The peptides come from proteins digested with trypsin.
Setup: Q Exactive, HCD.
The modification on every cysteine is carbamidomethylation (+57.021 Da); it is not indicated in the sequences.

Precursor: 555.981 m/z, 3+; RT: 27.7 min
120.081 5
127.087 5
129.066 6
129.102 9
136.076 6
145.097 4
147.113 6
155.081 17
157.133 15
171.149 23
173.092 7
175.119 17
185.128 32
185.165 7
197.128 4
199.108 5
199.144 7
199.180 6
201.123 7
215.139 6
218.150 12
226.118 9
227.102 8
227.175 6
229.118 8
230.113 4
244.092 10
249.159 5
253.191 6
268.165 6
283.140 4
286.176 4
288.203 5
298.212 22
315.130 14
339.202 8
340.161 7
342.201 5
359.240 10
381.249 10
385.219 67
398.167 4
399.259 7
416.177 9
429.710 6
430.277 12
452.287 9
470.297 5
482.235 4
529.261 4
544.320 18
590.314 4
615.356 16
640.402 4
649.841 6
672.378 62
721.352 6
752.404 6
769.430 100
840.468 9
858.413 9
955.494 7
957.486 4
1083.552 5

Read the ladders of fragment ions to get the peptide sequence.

Taking the precursor at m/z 555.981 with its charge of 3+, we get a neutral mass of 1664.921 Da.

In the y series, reading runs from the C-terminus and begins at water plus a proton (19.018):
y1 175.119: +156.101 = R
y2 288.203: +113.084 = L/I
y3 359.240: +71.037 = A
y4 430.277: +71.037 = A
y5 544.320: +114.043 = N
y6 615.356: +71.036 = A
y7 672.378: +57.022 = G
y8 769.430: +97.052 = P
y9 840.468: +71.038 = A
y10 955.494: +115.026 = D
y ion 1083.552: +128.058 = perhaps Q, or A + G (order unknown)
Taking the last y ion from MH+ leaves 582.38 = unidentified residues

b series, N-terminal residue first, counted from a proton (1.007):
b2 185.128: +184.121 = perhaps A + L/I (order unknown)
b3 298.212: +113.084 = L/I
b ion 640.402: +342.190 = perhaps R + W (order unknown)

Between the cleavages of b 298.212 and y 1083.552, by the precursor mass: 285.17 = unidentified residues
Between the cleavages of b 640.402 and y 1083.552, by the precursor mass: 57.02 = G
Between the cleavages of b 640.402 and y 955.494, by the precursor mass: 71.04 = A

Result: [184.121]L[285.17]GADAPGANAALR, incomplete where a mass is shown. I and L are not distinguished.

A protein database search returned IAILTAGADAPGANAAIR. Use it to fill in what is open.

The gap of 184.121 is IA, calculated 184.121.
The gap of 285.17 is LTA, calculated 285.169.
Whole peptide: calculated 1664.921 Da, measured 1664.921.

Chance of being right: 98%
Peaks accounted for: 175.119 y1, 288.203 y2, 359.240 y3, 430.277 y4, 544.320 y5, 615.356 y6, 672.378 y7, 769.430 y8, 385.219 y8^2, 840.468 y9, 955.494 y10, 1083.552 y12, 185.128 b2, 298.212 b3, 640.402 b7, 752.404 y8-NH3, 157.133 a2, 127.087 PG-CO internal, 129.066 AG internal, 145.097 TA-CO internal, 155.081 PG internal, 173.092 TA internal, 197.128 LT-H2O internal, 199.180 IL-CO internal, 215.139 LT internal, 226.118 APG internal, 227.175 IL internal, 230.113 TAG internal, 244.092 GAD internal, 268.165 LTA-H2O internal, 286.176 LTA internal, 315.130 AGAD internal, 340.161 PGAN internal, 399.259 AILT internal, 482.235 PGANAA internal